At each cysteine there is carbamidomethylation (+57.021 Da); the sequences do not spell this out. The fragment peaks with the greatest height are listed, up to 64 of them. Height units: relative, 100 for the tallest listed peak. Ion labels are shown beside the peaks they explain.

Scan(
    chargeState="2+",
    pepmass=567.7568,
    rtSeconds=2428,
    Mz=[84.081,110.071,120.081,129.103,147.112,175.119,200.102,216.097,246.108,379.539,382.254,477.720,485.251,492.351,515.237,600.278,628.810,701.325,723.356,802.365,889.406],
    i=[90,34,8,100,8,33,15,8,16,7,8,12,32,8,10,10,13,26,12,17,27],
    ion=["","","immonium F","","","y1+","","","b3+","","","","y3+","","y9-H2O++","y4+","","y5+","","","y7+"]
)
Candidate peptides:
  SGTSTTDFYR, probability 99%
Formula: C48H71N13O19; Calculated monoisotopic mass: 1133.4989 Da; Cleavages seen: 5 of 9; Source protein: Up-regulated in Daf-2 domain-containing protein (pud-2.1, G5EBF3); Position in protein: 142-151; Taxon: Caenorhabditis elegans; Precursor neutral mass: 1133.499 Da

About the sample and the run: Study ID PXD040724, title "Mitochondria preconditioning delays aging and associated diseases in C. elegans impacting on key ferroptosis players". Biological source: Caenorhabditis elegans. Peptides were generated by digestion with trypsin. Which instrument? Q Exactive.